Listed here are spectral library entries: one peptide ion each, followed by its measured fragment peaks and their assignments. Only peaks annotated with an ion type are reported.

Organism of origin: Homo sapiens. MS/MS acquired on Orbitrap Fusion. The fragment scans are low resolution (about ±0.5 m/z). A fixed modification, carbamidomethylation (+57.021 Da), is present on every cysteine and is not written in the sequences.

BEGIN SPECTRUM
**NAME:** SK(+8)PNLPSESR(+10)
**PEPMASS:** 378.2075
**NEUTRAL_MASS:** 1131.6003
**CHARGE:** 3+
ProductMz  rel. int. (%)  assignment
272.13  100  y2
488.20  91  y4
585.23  88  y5
185.12  60  y1
167.06  60  y1-H2O
418.18  35  b4-NH3
489.16  32  y4 iso1
401.18  26  y3
586.28  23  y5 iso1
293.09  22  y5^2 or a3
224.12  22  b2
470.24  15  y4-H2O
435.17  14  b4
304.11  10  b3-NH3
END SPECTRUM
Match probability: 99%